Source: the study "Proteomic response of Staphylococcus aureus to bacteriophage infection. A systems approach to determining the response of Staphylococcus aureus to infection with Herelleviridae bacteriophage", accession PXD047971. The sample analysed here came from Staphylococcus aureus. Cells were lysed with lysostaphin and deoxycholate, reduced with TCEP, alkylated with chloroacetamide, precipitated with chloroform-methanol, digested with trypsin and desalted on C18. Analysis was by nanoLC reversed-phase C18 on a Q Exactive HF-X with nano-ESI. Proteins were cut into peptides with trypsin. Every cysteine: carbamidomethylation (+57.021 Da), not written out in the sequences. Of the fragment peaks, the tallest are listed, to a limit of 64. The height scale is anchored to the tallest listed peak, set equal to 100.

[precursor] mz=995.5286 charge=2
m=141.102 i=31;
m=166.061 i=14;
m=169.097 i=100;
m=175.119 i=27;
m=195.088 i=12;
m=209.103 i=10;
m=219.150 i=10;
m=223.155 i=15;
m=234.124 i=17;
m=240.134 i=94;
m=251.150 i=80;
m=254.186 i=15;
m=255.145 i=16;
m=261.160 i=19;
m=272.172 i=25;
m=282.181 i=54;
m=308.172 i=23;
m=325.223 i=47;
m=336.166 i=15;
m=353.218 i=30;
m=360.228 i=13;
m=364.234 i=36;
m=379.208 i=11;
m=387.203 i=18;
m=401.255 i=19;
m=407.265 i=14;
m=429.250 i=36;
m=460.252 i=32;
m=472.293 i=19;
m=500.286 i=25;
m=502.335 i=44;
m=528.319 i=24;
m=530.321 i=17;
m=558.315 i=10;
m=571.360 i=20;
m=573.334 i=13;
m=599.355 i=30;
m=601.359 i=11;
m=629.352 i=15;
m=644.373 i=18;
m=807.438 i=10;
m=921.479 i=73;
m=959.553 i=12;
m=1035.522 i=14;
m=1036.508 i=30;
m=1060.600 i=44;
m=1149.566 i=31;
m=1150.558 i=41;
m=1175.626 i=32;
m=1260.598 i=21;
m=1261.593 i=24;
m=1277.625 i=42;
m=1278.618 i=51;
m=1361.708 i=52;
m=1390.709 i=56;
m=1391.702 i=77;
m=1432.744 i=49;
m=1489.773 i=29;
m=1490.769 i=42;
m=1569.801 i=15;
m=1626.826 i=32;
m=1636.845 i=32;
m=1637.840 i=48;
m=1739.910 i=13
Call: LHLGHAWDTTLQDIITR, 0.99
Modified residues: none; Molecular formula: C89H140N26O26; Calculated mass: 1989.0432 Da; Mass error: -0.3 ppm; Explained intensity: 29%; Backbone bonds with an ion: 10 of 16; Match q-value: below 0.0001; Protein: Valine--tRNA ligase (valS, Q931Q1); Position in protein: 50-66; Residues whose order the peaks leave open: L1-H2, T10-D13, I14-T16
Marked peaks: 175.12 -> y1; 223.16 -> a2; 251.15 -> b2; 308.17 -> internal HLG; 364.23 -> b3; 379.21 -> internal LGHA; 502.34 -> y4; 530.32 -> a5; 558.32 -> b5; 599.36 -> y5-H2O; 601.36 -> a6; 629.35 -> b6; 959.55 -> y8; 1060.60 -> y9; 1175.63 -> y10; 1361.71 -> y11; 1432.74 -> y12; 1569.80 -> y13; 1626.83 -> y14; 1739.91 -> y15
Likely co-fragmented peptide: APAIFVIQNNNYAISTPR (2+), giving 169.10 -> b2; 240.13 -> b3; 272.17 -> y2; 353.22 -> b4; 460.25 -> y4; 500.29 -> b5; 573.33 -> y5; 644.37 -> y6; 807.44 -> y7; 921.48 -> y8; 1035.52 -> y9; 1149.57 -> y10; 1277.63 -> y11; 1390.71 -> y12; 1489.77 -> y13; 1636.85 -> y14